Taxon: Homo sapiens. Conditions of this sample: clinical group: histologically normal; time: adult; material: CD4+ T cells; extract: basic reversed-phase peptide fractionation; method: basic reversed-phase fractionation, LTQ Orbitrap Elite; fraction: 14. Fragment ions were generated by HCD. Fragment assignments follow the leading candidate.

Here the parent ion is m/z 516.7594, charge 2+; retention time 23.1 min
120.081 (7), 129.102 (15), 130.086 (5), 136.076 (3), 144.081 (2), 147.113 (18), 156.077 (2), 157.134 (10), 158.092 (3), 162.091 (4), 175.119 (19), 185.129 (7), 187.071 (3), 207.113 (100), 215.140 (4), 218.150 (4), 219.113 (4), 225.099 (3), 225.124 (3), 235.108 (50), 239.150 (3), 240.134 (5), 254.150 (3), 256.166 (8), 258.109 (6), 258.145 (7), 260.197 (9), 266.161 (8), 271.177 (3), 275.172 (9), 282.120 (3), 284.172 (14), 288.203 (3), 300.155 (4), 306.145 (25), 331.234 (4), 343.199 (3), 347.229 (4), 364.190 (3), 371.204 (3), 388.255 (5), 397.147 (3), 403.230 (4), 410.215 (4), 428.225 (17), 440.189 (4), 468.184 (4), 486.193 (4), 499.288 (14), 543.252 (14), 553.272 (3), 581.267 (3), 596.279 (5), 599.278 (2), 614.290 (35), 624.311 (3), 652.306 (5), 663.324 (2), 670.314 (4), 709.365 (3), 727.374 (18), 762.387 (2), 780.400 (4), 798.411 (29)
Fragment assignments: 147.11 y1 +K | 284.17 y2 +H | 371.20 y3 +S | 428.23 y4 +G | 543.25 y5 +D | 614.29 y6 +A | 727.37 y7 +L | 364.19 y7²⁺ | 798.41 y8 +A | 235.11 b2 +SF | 306.15 b3 +A | 129.10 y1-H2O | 130.09 y1-NH3 | 266.16 y2-H2O | 410.22 y4-H2O | 596.28 y6-H2O | 709.37 y7-H2O | 780.40 y8-H2O | 207.11 a2 | 157.13 int. AL-CO | 185.13 int. AL | 187.07 int. AD | 219.11 int. FA | 225.10 int. SH | 256.17 int. ALA | 282.12 int. GSH | 300.16 int. LAD | 397.15 int. DGSH | 120.08 immonium F
Proposed sequence: SFALADGSHK (near certain, 99%)
Modified residues: none; Theoretical neutral mass: 1031.5036 Da; Mass error: +0.6 ppm; Share of listed intensity explained: 73%; Bonds covered: 8 of 9; From protein: 2',5'-phosphodiesterase 12 (PDE12, Q6L8Q7); Protein positions: 52-61; Protein's organism: Homo sapiens; Neutral mass: 1031.504 Da; Residues whose order the peaks leave open: S1-F2